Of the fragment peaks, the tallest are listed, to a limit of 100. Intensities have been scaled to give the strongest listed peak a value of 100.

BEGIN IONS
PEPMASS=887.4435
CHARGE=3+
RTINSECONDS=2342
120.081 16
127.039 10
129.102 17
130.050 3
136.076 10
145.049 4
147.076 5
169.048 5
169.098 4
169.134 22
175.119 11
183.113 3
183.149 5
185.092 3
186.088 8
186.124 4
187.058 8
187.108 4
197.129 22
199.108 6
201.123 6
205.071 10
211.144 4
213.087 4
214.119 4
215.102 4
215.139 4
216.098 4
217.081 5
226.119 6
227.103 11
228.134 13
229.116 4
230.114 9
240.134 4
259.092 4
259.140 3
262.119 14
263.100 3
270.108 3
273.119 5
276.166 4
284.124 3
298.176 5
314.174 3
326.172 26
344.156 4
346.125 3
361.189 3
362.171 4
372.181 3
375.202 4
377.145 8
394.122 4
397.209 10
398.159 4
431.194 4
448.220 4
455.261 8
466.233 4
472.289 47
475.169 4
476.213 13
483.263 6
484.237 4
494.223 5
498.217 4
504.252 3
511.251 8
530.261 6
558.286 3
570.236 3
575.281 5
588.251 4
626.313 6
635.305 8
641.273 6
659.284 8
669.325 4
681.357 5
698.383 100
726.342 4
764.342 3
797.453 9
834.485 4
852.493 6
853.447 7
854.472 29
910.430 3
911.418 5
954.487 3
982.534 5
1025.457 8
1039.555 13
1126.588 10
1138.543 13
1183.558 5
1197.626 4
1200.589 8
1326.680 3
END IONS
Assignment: INFEKYDDIPVEASGQGVPEPVTR - 99%
Molecular formula: C118H182N30O40
Calculated mass: 2659.3130 Da
Neutral mass: 2659.309 Da
Peak assignments:
120.08 → imm F
136.08 → imm Y
169.13 → internal-PV-28
175.12 → y1
183.11 → internal-VT-18
183.15 → internal-IP-28
186.09 → internal-GQ
197.13 → internal-PV
199.11 → internal-PE-28
201.12 → internal-VT
211.14 → internal-IP
216.10 → internal-ASG
227.10 → internal-PE
228.13 → b2
259.14 → y2-17
262.12 → internal-NF
273.12 → internal-SGQ
276.17 → y2
298.18 → internal-PVT
326.17 → internal-DIP
344.16 → internal-ASGQ
375.20 → b3
394.12 → internal-YDD
397.21 → internal-PVEA
455.26 → y4-17
472.29 → y4
484.24 → internal-PVEAS
681.36 → y6-17
698.38 → y6
797.45 → y7
854.47 → y8
910.43 → b7
982.53 → y9
1025.46 → b8
1039.56 → y10
1126.59 → y11
1138.54 → b9
1197.63 → y12

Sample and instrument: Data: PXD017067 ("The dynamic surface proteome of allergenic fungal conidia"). Live conidia washed in ammonium bicarbonate, shaved with trypsin for 5 min, filtered and dried; secreted proteins purified by C4 SPE and digested. Nano-RSLC C18 reversed-phase, Q Exactive Plus/HF, positive mode, Top10 DDA with HCD. Conditions of this sample: organism: Alternaria alternata; material: resting conidia. The digest was prepared with trypsin.